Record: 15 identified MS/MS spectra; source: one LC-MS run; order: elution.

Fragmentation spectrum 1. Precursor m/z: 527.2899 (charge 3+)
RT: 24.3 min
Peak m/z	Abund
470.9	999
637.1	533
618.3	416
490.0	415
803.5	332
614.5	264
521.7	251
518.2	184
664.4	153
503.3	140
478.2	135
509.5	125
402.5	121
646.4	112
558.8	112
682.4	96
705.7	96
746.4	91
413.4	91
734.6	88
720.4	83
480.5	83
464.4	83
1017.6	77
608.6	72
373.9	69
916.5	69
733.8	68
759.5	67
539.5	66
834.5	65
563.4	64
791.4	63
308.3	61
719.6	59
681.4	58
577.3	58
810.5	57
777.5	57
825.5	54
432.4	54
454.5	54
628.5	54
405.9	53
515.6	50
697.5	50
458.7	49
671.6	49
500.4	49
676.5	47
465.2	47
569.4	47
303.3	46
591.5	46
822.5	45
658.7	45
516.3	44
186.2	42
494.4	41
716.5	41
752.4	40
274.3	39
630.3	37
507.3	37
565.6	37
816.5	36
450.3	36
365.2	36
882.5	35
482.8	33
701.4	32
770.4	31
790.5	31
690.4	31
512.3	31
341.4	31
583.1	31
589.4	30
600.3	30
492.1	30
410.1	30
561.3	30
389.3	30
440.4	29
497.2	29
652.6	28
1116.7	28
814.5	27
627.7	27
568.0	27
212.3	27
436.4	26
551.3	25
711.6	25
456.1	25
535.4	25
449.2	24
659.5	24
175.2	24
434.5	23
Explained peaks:
175.2	y1 +R
303.3	y3 +GA
503.3	y5 +AE
618.3	y6 +D
746.4	y7 +K
803.5	y8 +G
402.5	y8²⁺
916.5	y9 +I
1017.6	y10 +T
509.5	y10²⁺
1116.7	y11 +V
558.8	y11²⁺
637.1	y13²⁺ +GV
705.7	y14²⁺ +H
470.9	y14³⁺
490.0	y15³⁺ +G
308.3	b3 +LGH
365.2	b4 +G
464.4	b5 +V
563.4	b6 +V
664.4	b7 +T
777.5	b8 +I
834.5	b9 +G
646.4	b7-H2O
521.7	parent-H2O³⁺
Possible peptides:
  LGHGVVTIGKDAEGAR [near certain, 99%]
Mass error: +0.0 ppm

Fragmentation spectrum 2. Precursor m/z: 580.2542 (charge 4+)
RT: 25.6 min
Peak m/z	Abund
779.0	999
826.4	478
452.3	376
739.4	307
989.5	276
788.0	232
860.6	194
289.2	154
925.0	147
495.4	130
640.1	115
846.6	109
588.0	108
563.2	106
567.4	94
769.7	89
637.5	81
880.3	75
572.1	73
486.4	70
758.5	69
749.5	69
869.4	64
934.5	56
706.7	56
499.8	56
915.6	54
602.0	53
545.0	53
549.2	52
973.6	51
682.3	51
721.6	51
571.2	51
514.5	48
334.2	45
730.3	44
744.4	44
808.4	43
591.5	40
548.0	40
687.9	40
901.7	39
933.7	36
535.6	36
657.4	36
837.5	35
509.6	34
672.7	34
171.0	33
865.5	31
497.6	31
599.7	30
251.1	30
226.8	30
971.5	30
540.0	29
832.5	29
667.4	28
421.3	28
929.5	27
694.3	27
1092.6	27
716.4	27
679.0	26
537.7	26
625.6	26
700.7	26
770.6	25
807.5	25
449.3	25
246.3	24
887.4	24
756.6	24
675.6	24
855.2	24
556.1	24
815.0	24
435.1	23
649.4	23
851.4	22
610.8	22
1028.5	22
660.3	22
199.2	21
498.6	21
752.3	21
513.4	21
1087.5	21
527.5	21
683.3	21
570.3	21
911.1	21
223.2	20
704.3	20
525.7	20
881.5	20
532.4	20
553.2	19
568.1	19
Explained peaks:
289.2	y3 +GGR
452.3	y4 +Y
744.4	y6 +YE
788.0	b14²⁺
563.2	y5-H2O
495.4	y12-H2O³⁺
640.1	b12-H2O²⁺
779.0	b14-H2O²⁺
860.6	b15-H2O²⁺
925.0	b16-H2O²⁺
Possible peptides:
  EATADTVERHADYDYEYGGR [near certain, 99%]
Mass error: -0.3 ppm

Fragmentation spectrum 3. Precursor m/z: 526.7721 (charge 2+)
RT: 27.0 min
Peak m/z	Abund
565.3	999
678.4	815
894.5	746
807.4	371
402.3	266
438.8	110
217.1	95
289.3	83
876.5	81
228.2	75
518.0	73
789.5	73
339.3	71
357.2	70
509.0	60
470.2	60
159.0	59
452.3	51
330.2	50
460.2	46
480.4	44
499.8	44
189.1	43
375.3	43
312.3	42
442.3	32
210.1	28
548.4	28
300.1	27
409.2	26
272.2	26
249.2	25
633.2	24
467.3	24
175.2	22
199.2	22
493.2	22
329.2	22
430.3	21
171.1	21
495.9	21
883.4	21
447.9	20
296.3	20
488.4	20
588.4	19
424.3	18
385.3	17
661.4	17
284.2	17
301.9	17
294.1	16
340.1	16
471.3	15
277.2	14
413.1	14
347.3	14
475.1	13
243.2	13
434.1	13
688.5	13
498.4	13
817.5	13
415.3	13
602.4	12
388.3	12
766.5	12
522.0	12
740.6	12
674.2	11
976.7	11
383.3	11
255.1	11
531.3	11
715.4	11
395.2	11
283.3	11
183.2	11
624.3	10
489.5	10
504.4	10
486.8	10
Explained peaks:
175.2	y1 +R
289.3	y2 +N
402.3	y3 +L
565.3	y4 +Y
678.4	y5 +L
807.4	y6 +E
894.5	y7 +S
447.9	y7²⁺
159.0	b2 +GT
375.3	b4 +SE
272.2	y2-NH3
548.4	y4-NH3
789.5	y6-H2O
876.5	y7-H2O
438.8	y7-H2O²⁺
228.2	b3-H2O
357.2	b4-H2O
470.2	b5-H2O
633.2	b6-H2O
518.0	parent-H2O²⁺
471.3	b5-H2O+i
Possible peptides:
  GTSELYLNR [near certain, 99%]
Mass error: -0.2 ppm

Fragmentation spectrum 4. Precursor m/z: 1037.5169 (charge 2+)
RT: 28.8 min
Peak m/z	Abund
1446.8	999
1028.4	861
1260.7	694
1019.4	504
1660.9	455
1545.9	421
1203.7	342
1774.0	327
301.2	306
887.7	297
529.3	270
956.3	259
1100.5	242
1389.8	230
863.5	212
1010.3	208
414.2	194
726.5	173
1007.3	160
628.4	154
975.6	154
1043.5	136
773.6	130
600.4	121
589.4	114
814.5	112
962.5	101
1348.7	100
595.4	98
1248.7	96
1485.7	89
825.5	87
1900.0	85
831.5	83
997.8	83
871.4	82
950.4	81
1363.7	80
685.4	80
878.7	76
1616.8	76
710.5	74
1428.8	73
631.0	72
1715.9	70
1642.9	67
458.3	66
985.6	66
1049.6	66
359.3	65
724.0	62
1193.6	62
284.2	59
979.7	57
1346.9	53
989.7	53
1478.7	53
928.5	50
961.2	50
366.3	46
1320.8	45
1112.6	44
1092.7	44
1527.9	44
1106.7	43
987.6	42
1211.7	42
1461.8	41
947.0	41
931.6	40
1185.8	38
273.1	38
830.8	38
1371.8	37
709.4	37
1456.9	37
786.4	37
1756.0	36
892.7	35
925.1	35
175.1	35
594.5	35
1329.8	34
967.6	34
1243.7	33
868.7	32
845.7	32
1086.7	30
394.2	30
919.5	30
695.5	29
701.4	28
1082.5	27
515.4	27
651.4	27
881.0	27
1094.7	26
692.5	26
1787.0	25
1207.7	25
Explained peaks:
175.1	y1 +R
359.3	y3 +AL
458.3	y4 +V
589.4	y5 +M
726.5	y6 +H
863.5	y7 +H
962.5	y8 +V
1049.6	y9 +S
1106.7	y10 +G
1203.7	y11 +P
1260.7	y12 +G
631.0	y12²⁺
1389.8	y13 +E
695.5	y13²⁺
1446.8	y14 +G
724.0	y14²⁺
1545.9	y15 +V
773.6	y15²⁺
1660.9	y16 +D
1774.0	y17 +L
887.7	y17²⁺
956.3	y18²⁺ +H
301.2	b2 +YH
414.2	b3 +L
529.3	b4 +D
628.4	b5 +V
685.4	b6 +G
814.5	b7 +E
871.4	b8 +G
1112.6	b11 +PGS
1211.7	b12 +V
1348.7	b13 +H
1485.7	b14 +H
1616.8	b15 +M
1715.9	b16 +V
1787.0	b17 +A
1900.0	b18 +L
709.4	y6-NH3
1185.8	y11-H2O
1243.7	y12-NH3
1371.8	y13-H2O
1428.8	y14-H2O
1527.9	y15-H2O
1642.9	y16-H2O
1756.0	y17-H2O
1094.7	b11-H2O
1193.6	b12-H2O
273.1	a2
600.4	a5
786.4	a7
1320.8	a13
950.4	b9-H2O or b18²⁺
1028.4	parent-H2O²⁺
Possible peptides:
  YHLDVGEGPGSVHHMVALR [near certain, 99%]
Mass error: -1.1 ppm

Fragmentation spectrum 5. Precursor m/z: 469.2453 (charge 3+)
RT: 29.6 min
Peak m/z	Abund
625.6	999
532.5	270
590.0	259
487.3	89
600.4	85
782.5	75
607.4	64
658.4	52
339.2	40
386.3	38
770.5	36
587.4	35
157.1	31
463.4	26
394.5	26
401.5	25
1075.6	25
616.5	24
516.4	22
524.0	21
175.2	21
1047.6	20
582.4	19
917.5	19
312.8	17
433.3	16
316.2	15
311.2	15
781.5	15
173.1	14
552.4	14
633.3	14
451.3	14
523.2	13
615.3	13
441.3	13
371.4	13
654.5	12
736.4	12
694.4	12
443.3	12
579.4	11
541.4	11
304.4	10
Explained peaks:
175.2	y1 +R
394.5	y6²⁺
532.5	y8²⁺ +EF
590.0	y9²⁺ +D
625.6	y10²⁺ +A
782.5	b7
770.5	y6-NH3
463.4	parent-H2O³⁺
Possible peptides:
  GVADEFYPRPVR [near certain, 99%]
Mass error: -0.7 ppm

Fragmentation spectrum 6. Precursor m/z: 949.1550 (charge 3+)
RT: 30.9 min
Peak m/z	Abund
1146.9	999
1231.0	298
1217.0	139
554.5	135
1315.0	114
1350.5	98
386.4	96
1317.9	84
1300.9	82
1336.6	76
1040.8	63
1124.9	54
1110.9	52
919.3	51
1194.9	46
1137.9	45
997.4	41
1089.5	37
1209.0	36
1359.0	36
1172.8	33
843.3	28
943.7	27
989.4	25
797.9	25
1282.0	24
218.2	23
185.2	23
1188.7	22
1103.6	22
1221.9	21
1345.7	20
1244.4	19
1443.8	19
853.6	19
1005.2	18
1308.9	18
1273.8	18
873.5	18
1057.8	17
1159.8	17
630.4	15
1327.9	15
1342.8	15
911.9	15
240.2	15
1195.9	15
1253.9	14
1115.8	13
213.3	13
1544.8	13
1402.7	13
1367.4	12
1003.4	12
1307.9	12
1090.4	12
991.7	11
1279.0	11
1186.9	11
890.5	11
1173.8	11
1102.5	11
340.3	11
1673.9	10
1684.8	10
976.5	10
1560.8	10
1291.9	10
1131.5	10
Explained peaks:
218.2	y2 +AK
386.4	y4 +PA
554.5	y6 +PA
1172.8	y11
1282.0	y24²⁺
1188.7	b11
919.3	b17²⁺
997.4	b18²⁺ +R
1089.5	b20²⁺ +PS
1146.9	b21²⁺ +D
1231.0	b23²⁺ +PA
1315.0	b25²⁺ +PA
1350.5	b26²⁺ +A
1137.9	b21-H2O²⁺
1221.9	b23-H2O²⁺
185.2	a2
1173.8	y11+i
Possible peptides:
  LVAGDFEREGNLTTGIYRPSDPAPAAK [near certain, 99%]
Mass error: +0.9 ppm

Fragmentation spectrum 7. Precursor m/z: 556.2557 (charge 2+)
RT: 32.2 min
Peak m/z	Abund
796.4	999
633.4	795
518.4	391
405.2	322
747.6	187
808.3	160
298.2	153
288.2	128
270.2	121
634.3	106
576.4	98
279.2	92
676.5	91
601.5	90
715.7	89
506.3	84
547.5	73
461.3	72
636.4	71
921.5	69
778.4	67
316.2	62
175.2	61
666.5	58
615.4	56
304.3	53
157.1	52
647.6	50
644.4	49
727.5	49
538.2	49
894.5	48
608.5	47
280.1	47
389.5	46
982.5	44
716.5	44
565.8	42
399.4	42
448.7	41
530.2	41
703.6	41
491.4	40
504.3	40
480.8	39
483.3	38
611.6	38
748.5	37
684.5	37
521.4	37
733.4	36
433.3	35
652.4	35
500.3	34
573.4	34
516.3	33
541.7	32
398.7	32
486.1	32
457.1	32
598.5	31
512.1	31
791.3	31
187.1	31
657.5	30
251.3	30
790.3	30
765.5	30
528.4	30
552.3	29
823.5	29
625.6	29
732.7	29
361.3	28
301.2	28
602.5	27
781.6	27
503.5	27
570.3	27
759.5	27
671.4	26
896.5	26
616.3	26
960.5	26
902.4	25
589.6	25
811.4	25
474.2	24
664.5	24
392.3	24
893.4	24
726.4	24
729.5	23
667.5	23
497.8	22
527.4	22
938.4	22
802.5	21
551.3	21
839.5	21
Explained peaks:
175.2	y1 +R
304.3	y2 +E
405.2	y3 +T
518.4	y4 +L
633.4	y5 +D
796.4	y6 +Y
982.5	y7 +W
316.2	b2 +EW
808.3	b6
500.3	y4-H2O
615.4	y5-H2O
778.4	y6-H2O
298.2	b2-H2O
461.3	b3-H2O
576.4	b4-H2O
288.2	a2
634.3	y5+i
Possible peptides:
  EWYDLTER [near certain, 99%]
Mass error: -1.2 ppm

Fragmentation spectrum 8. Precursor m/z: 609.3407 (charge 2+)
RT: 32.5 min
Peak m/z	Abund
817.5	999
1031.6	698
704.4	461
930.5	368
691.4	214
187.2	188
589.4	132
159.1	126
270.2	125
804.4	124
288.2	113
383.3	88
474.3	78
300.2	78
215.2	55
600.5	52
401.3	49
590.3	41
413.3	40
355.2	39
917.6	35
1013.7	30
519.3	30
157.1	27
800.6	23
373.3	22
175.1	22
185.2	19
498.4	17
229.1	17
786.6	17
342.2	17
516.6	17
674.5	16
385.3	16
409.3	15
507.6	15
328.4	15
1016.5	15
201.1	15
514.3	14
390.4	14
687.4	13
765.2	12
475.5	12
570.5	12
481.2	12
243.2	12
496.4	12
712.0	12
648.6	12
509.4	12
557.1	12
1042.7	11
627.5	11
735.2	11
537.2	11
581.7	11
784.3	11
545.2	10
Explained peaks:
175.1	y1 +R
474.3	y4 +SIV
589.4	y5 +D
704.4	y6 +D
817.5	y7 +I
930.5	y8 +I
1031.6	y9 +T
187.2	b2 +SV
288.2	b3 +T
401.3	b4 +I
157.1	y1-H2O
800.6	y7-NH3
1013.7	y9-H2O
270.2	b3-H2O
383.3	b4-H2O
159.1	a2
373.3	a4
600.5	parent-H2O²⁺
475.5	y4+i
590.3	y5+i
Possible peptides:
  SVTIIDDSIVR [very likely, 85%]
  SVTLIDDSIVR [long shot, 15%]
Mass error: +0.4 ppm

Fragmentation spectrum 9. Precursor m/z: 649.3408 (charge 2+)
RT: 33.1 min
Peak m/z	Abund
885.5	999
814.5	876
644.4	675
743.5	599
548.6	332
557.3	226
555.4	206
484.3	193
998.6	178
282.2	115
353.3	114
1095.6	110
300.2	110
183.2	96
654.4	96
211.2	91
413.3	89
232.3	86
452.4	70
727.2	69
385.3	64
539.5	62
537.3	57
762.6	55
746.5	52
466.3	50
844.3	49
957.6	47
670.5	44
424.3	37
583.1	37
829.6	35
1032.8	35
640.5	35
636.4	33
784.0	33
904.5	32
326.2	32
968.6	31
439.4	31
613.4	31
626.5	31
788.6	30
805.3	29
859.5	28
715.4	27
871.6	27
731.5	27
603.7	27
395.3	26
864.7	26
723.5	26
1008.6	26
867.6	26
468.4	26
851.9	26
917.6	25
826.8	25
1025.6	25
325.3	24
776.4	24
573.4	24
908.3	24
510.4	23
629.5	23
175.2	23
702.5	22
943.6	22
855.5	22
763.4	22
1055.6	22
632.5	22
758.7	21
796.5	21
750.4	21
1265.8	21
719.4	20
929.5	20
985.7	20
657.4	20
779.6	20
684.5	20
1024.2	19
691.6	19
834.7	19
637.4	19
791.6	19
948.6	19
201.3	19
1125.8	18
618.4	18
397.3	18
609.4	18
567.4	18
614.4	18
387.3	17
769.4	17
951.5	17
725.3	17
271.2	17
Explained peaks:
232.3	y2 +GR
557.3	y5 +PLD
644.4	y6 +S
743.5	y7 +V
814.5	y8 +A
885.5	y9 +A
998.6	y10 +L
1095.6	y11 +P
548.6	y11²⁺
300.2	b3 +SDP
413.3	b4 +L
484.3	b5 +A
555.4	b6 +A
654.4	b7 +V
796.5	y8-H2O
867.6	y9-H2O
282.2	b3-H2O
395.3	b4-H2O
466.3	b5-H2O
537.3	b6-H2O
636.4	b7-H2O
723.5	b8-H2O
385.3	a4
Possible peptides:
  SDPLAAVSPLDGR [near certain, 99%]
Mass error: -0.3 ppm

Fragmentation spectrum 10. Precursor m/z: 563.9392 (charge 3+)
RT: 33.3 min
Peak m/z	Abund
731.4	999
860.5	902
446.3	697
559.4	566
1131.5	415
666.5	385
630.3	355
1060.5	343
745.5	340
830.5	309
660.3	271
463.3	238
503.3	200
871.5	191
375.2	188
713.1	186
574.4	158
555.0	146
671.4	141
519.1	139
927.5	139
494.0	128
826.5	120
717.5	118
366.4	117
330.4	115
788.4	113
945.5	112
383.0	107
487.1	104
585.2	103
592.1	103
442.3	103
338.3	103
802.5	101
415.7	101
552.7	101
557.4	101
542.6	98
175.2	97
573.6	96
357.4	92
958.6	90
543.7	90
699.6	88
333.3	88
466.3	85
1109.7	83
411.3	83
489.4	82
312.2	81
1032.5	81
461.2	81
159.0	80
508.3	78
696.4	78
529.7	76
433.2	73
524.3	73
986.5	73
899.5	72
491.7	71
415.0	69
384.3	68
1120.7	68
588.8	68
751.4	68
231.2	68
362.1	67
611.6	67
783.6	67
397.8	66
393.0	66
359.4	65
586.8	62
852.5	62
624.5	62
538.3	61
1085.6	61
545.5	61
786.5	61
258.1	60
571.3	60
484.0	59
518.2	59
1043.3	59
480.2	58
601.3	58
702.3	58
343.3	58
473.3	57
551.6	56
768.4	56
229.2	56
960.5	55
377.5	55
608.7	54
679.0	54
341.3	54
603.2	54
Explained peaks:
175.2	y1 +R
375.2	y3 +SL
446.3	y4 +A
559.4	y5 +L
630.3	y6 +A
745.5	y7 +D
860.5	y8 +D
573.6	y11²⁺ +DAV
343.3	b3 +ADR
660.3	b6 +DSD
731.4	b7 +A
366.4	b7²⁺
830.5	b8 +V
415.7	b8²⁺
945.5	b9 +D
473.3	b9²⁺
1060.5	b10 +D
1131.5	b11 +A
557.4	b11-H2O²⁺
159.0	a2
357.4	y3-H2O or b7-H2O²⁺
Possible peptides:
  ADRDSDAVDDALASLR [near certain, 99%]
Mass error: -0.5 ppm

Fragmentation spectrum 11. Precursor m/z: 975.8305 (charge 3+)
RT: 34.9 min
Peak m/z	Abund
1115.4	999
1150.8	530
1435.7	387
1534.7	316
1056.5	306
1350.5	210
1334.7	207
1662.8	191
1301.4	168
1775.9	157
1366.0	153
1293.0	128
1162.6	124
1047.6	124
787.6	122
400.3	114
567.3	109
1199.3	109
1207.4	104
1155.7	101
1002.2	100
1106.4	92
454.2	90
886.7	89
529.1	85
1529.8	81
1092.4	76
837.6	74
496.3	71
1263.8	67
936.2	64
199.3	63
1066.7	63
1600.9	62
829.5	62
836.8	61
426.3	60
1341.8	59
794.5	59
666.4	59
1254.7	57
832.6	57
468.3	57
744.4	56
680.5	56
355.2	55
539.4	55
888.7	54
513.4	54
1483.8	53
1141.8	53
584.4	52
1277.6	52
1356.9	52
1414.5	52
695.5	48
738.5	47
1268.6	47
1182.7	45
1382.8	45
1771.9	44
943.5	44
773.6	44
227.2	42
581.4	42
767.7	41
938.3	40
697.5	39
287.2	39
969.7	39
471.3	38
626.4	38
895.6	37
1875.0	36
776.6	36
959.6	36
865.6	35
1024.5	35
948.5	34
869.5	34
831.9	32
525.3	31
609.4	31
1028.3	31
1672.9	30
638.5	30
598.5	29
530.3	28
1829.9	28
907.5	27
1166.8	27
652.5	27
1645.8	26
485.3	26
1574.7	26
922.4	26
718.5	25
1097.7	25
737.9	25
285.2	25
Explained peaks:
400.3	y4
666.4	y6 +HE
829.5	y7 +Y
1047.6	y9 +AF
1162.6	y10 +D
1277.6	y11 +D
1334.7	y12 +G
1435.7	y13 +T
718.5	y13²⁺
1534.7	y14 +V
1662.8	y15 +K
831.9	y15²⁺
1775.9	y16 +L
1875.0	y17 +V
1002.2	y19²⁺ +GA
1066.7	y20²⁺ +E
1115.4	y21²⁺ +P
1150.8	y22²⁺ +A
1207.4	y23²⁺ +L
1293.0	y25²⁺ +GN
1350.5	y26²⁺ +D
227.2	b2 +IL
513.4	b5 +DGN
626.4	b6 +L
697.5	b7 +A
794.5	b8 +P
1199.3	b23²⁺
1645.8	y15-NH3
1106.4	y21-H2O²⁺
496.3	b5-NH3
609.4	b6-NH3
680.5	b7-NH3
776.6	b8-H2O
787.6	b16-H2O²⁺
199.3	a2
485.3	a5
Possible peptides:
  ILDGNLAPEGAVLKVTGDDAFYHEGPAR [near certain, 99%]
Mass error: +1.0 ppm

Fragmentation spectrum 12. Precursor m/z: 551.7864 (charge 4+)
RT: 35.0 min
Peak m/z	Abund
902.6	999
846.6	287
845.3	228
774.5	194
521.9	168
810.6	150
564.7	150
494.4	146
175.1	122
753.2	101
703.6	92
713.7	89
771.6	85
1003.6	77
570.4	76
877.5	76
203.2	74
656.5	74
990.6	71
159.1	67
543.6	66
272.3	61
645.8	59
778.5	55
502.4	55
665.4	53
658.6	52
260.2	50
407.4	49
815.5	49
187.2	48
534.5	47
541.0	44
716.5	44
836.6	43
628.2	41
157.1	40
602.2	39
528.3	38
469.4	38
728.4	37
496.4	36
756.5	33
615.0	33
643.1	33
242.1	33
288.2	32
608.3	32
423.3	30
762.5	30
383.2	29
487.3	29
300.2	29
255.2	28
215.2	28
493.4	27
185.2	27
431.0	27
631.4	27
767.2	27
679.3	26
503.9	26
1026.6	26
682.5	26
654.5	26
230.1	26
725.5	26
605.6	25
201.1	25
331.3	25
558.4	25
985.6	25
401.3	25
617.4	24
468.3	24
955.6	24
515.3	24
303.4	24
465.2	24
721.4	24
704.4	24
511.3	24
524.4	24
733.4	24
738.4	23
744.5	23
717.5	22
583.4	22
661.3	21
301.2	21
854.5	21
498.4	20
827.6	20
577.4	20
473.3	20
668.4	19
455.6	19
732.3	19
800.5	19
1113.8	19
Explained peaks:
175.1	y1 +R
528.3	y4 +ESH
665.4	y5 +H
778.5	y6 +L
877.5	y7 +V
990.6	y8 +L
703.6	y11²⁺ +DYH
753.2	y12²⁺ +V
810.6	y13²⁺ +D
902.6	y15²⁺ +IA
215.2	b2 +LT
401.3	b3 +W
713.7	b12²⁺
187.2	a2
771.6	a7
564.7	y9²⁺ or y14³⁺
159.1	immonium W
Possible peptides:
  LTWIADVDYHLVLHESHR [near certain, 99%]
Mass error: -0.4 ppm

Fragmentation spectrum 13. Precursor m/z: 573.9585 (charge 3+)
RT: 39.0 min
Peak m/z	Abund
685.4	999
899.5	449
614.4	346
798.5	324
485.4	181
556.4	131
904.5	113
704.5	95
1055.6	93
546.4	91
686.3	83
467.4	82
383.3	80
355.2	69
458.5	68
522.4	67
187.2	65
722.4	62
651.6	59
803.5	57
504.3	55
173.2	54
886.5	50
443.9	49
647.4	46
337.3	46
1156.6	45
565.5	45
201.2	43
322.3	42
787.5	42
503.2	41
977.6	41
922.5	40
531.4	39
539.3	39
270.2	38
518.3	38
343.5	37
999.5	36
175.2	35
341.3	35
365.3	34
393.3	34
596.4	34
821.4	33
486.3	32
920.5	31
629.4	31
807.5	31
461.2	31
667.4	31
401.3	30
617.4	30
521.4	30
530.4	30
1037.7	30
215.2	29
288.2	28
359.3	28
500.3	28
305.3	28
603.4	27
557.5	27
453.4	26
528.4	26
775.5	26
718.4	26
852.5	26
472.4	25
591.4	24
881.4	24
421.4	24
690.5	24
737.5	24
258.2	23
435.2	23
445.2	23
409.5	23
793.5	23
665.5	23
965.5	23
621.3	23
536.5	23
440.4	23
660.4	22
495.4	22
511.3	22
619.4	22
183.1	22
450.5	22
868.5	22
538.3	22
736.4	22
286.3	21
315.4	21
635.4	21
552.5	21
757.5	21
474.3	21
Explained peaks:
175.2	y1 +R
322.3	y2 +F
485.4	y3 +Y
614.4	y4 +E
685.4	y5 +A
798.5	y6 +I
899.5	y7 +T
1055.6	y9 +GV
1156.6	y10 +T
201.2	b2 +EA
288.2	b3 +S
401.3	b4 +I
665.5	b6 +YT
722.4	b7 +G
821.4	b8 +V
922.5	b9 +T
467.4	y3-H2O
596.4	y4-H2O
667.4	y5-H2O
183.1	b2-H2O
270.2	b3-H2O
383.3	b4-H2O
546.4	b5-H2O
647.4	b6-H2O
704.5	b7-H2O
904.5	b9-H2O
173.2	a2
486.3	y3+i
686.3	y5+i
Possible peptides:
  EASIYTGVTIAEYFR [near certain, 99%]
Mass error: +1.2 ppm

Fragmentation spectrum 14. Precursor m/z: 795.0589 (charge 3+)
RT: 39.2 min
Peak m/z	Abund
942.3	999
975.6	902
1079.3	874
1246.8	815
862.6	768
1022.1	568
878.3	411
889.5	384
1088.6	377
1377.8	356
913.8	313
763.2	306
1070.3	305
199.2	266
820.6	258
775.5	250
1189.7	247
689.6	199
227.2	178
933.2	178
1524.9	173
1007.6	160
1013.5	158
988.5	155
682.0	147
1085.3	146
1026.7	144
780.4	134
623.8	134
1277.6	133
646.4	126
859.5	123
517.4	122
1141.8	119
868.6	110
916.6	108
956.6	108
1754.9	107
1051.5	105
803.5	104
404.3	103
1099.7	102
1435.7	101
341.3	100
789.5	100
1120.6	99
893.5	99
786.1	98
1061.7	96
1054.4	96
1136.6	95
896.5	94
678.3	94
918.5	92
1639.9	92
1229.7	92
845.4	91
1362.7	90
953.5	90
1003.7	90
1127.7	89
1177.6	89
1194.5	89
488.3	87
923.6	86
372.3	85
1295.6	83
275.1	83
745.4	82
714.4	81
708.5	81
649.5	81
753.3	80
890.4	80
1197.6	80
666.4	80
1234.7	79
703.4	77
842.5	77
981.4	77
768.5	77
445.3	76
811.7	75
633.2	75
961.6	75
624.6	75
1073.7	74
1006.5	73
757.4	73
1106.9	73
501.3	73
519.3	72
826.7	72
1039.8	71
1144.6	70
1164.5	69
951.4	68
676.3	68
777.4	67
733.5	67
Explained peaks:
404.3	y3 +TKR
517.4	y4 +I
646.4	y5 +E
775.5	y6 +E
862.6	y7 +S
975.6	y8 +L
488.3	y8²⁺
1088.6	y9 +I
1189.7	y10 +T
1246.8	y11 +G
623.8	y11²⁺
1377.8	y12 +M
689.6	y12²⁺
1524.9	y13 +F
763.2	y13²⁺
1639.9	y14 +D
820.6	y14²⁺
1754.9	y15 +D
878.3	y15²⁺
913.8	y16²⁺ +A
942.3	y17²⁺ +G
1022.1	y18²⁺ +C(+57.02)
682.0	y18³⁺
1079.3	y19²⁺ +N
227.2	b2 +LL
341.3	b3 +N
501.3	b4 +C(+57.02)
859.5	b8
1006.5	b9 +F
1194.5	b11 +MG
1295.6	b12 +T
845.4	y7-NH3
1229.7	y11-NH3
842.5	b8-NH3
988.5	b9-H2O
1277.6	b12-H2O
199.2	a2
789.5	parent-H2O³⁺
Possible peptides:
  LLNC(+57.02)GADDFMGTILSEEITKR [near certain, 99%]
Mass error: -0.4 ppm

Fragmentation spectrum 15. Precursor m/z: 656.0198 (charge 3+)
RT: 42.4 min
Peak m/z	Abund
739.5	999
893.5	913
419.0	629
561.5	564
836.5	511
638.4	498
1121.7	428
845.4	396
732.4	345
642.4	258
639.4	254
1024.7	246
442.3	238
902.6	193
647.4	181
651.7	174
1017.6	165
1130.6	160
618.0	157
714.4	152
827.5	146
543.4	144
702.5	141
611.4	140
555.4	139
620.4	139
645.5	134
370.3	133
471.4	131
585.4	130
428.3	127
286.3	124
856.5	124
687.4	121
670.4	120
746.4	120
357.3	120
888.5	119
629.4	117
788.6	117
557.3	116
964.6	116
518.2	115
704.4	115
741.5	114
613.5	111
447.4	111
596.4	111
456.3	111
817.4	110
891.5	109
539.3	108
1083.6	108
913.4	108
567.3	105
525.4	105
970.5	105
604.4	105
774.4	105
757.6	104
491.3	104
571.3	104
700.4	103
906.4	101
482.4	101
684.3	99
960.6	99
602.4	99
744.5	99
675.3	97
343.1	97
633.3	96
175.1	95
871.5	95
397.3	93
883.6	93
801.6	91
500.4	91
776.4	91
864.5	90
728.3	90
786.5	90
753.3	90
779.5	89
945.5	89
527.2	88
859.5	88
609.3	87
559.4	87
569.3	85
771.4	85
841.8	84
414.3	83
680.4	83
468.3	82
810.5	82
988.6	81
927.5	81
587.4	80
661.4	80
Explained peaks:
175.1	y1 +R
442.3	y4 +PGL
555.4	y5 +L
642.4	y6 +S
739.5	y7 +P
836.5	y8 +P
419.0	y8²⁺
893.5	y9 +G
447.4	y9²⁺
1024.7	y10 +M
1121.7	y11 +P
561.5	y11²⁺
618.0	y12²⁺ +I
357.3	b4
456.3	b5 +V
732.4	b7 +FE
845.4	b8 +I
1130.6	b11 +PMG
714.4	b7-H2O
827.5	b8-H2O
Possible peptides:
  LGADVFEIPMGPPSLPGLR [near certain, 99%]
Mass error: -0.9 ppm

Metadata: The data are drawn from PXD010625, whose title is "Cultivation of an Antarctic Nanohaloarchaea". Cell pellet bead-beaten in RIPA buffer; proteins separated on 3-8% Tris-acetate gel, silver-stained, sliced by size range, reduced, alkylated, trypsin-digested in gel; nanoLC-MS/MS on Orbitrap Fusion Lumos. Sample conditions: run type: fraction series; organism: Candidatus Nanohaloarchaeum antarcticus with Halorubrum lacusprofundi (enrichment co-culture); material: cells (whole cell protein extract); extract: SDS-PAGE gel slice, in-gel trypsin digest; fraction: gel slice 52-95 kDa. Protein digestion was performed with trypsin. Data acquired on Orbitrap Fusion Lumos. The fragment scans are low resolution (about ±0.5 m/z).